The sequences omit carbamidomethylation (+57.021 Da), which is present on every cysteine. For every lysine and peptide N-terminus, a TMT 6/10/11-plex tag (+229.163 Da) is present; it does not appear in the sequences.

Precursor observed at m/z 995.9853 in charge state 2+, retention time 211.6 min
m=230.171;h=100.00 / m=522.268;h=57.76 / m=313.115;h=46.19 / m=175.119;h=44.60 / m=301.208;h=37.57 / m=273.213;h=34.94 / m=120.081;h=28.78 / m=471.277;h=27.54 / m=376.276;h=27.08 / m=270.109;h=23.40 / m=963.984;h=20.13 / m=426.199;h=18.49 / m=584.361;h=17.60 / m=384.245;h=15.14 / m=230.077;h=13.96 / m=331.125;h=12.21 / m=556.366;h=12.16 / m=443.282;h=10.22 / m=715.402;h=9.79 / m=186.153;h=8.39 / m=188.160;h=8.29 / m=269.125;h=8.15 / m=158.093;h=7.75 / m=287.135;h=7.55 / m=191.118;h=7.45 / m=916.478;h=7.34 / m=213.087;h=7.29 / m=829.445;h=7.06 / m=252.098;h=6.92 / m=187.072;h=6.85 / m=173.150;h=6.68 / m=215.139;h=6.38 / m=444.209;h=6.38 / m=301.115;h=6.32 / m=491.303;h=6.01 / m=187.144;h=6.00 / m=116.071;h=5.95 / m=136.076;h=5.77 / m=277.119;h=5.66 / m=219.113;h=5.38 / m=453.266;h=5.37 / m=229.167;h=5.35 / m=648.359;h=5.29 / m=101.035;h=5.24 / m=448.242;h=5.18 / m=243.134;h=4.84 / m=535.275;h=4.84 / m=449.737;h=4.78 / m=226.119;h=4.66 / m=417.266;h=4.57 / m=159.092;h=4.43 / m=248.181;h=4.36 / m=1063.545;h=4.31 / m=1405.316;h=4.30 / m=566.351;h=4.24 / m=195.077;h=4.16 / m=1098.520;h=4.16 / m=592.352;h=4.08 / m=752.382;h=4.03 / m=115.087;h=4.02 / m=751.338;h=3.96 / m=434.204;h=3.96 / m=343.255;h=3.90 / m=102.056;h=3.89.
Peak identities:
* 102.056 = Imm-E
* 120.081 = Imm-F
* 158.093 = y1-NH3
* 175.119 = y1
* 230.171 = cleaved tag
* 273.213 = a1
* 287.135 = y2-NH3
* 301.115 = int. NDA
* 301.208 = b1
* 384.245 = b2-CH4SO
* 434.204 = y3-NH3
* 448.242 = b2
* 471.277 = b3-CH4SO
* 522.268 = y4
* 535.275 = b3
* 584.361 = b4-CH4SO
* 648.359 = b4
* 715.402 = b5-CH4SO
* 751.338 = y6
* 829.445 = b6-CH4SO
* 916.478 = b7-CH4SO
* 963.984 = precursor-CH4SO++
* 1063.545 = b8-CH4SO
* 1098.520 = y9
Suggested sequence: AM(+15.99)SIMNSFINDAFER (prob. 99%)
Mods: oxidation on M2; Theoretical neutral mass: 1989.9491 Da; Share of listed intensity explained: 58%; Bonds covered: 8 of 14; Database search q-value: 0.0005; Observed mass: 1989.956 Da; Order not shown by the fragments: M5-N6, S7-I9, N10-D11, A12-E14

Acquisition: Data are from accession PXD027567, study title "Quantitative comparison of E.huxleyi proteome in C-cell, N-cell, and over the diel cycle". The origin of the sample is Emiliania huxleyi. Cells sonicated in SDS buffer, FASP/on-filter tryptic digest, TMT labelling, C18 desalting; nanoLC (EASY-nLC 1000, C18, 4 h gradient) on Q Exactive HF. The protease used was trypsin. The instrument in this experiment was Q Exactive HF; ions were fragmented by HCD.